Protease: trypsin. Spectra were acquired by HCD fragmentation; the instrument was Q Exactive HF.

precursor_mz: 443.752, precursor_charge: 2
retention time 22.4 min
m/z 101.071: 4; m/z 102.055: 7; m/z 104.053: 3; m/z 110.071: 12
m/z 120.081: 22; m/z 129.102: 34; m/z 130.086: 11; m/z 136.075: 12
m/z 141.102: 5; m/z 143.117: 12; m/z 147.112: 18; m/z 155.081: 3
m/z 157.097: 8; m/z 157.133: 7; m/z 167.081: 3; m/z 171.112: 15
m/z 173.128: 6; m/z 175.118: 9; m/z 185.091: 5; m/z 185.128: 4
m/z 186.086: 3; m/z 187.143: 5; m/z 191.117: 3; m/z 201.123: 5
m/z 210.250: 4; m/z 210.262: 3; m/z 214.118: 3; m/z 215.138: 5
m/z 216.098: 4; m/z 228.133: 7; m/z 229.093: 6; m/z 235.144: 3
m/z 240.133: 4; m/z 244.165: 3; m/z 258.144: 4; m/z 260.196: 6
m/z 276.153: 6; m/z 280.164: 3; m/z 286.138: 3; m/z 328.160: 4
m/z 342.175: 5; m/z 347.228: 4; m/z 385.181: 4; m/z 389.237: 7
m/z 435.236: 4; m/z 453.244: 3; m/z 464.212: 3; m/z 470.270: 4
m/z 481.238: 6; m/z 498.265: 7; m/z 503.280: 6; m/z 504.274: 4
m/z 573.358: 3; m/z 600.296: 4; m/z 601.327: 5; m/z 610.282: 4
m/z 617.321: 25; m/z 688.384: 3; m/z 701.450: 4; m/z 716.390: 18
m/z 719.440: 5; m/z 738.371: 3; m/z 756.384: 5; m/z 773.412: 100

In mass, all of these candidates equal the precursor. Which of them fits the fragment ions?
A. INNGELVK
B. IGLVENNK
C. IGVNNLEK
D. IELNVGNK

C, IGVNNLEK.

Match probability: 0.99
Explained peaks: 773.412: y7, 129.102: y1-H2O, 617.321: y5, 147.112: y1, 716.390: y6, 171.112: b2, 143.117: a2, 130.086: y1-NH3, 157.097: GV internal, 102.055: imm(E), 389.237: y3, 228.133: NL internal, 498.265: b5, 276.153: y2, 481.238: b5-NH3, 229.093: NN internal, 503.280: y4, 756.384: y7-NH3, 342.175: NNL internal, 470.270: a5, 258.144: y2-H2O, 328.160: VNN internal, 385.181: GVNN internal, 435.236: p-NH3++, 600.296: y5-NH3, 214.118: VN internal